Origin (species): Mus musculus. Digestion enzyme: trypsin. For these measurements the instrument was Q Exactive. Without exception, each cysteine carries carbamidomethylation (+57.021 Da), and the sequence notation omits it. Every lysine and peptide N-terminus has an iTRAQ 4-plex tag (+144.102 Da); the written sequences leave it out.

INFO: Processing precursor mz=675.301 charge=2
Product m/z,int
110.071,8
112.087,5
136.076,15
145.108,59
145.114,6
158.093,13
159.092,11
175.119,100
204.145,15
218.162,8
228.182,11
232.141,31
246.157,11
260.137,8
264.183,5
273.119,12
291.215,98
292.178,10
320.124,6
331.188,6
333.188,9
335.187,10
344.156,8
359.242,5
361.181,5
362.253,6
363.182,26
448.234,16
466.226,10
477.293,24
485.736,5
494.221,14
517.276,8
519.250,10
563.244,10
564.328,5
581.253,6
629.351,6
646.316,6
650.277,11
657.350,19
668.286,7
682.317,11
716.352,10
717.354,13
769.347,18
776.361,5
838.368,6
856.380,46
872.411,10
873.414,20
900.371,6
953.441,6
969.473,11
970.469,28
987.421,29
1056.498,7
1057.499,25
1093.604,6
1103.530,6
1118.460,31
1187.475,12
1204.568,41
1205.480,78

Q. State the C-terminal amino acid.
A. Arginine, i.e. R.

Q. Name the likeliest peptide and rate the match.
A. SMMSSYSAADR, probability 0.99

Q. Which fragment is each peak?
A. [(175.119, "y1"), (145.108, "whole tag"), (856.380, "y8"), (232.141, "b1"), (1118.460, "y10"), (987.421, "y9"), (363.182, "b2"), (769.347, "y7"), (204.145, "a1"), (136.076, "Imm-Y"), (494.221, "b3"), (158.093, "y1-NH3"), (273.119, "y2-NH3"), (650.277, "b5-H2O"), (682.317, "y6"), (563.244, "b4-H2O"), (519.250, "y5"), (466.226, "a3"), (335.187, "a2"), (344.156, "y3-NH3"), (668.286, "b5"), (900.371, "b7-H2O"), (581.253, "b4"), (838.368, "y8-H2O"), (361.181, "y3"), (112.087, "Imm-R-NH3")]

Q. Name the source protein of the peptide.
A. Protein SON (Son, Q9QX47), residues 1086 to 1096.